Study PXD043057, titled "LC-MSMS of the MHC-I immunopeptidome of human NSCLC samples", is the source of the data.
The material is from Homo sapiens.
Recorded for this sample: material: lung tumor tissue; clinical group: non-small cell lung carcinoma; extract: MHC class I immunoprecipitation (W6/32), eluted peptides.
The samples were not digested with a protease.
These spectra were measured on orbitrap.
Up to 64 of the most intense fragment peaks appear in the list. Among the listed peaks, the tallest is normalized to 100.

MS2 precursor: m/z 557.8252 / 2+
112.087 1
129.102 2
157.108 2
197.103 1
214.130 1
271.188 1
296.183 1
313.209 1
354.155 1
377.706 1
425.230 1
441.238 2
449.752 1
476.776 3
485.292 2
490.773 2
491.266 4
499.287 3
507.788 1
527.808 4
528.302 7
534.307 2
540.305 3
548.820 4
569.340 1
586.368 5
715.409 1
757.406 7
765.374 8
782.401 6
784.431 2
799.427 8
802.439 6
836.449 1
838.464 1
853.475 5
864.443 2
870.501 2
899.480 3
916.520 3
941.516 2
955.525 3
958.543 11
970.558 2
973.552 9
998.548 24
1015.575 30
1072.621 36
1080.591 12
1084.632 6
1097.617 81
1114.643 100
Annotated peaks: 586.368 [y5] | 715.409 [y6] | 802.439 [y7] | 958.543 [y8] | 313.209 [b2] | 799.427 [b6] | 449.752 [b7^2] | 499.287 [b8^2] | 569.340 [y5-NH3] | 784.431 [y7-H2O] | 941.516 [y8-NH3] | 296.183 [b2-NH3] | 782.401 [b6-NH3] | 441.238 [b7-NH3^2] | 490.773 [b8-NH3^2] | 548.820 [p-H2O^2] | 1114.643 [p] | 112.087 [imm. R-NH3]
Rank 1: RRSENRVVV - strong, 90%
Elemental formula: C45H83N19O14
Precursor error: -0.8 ppm
Matched intensity: 37%
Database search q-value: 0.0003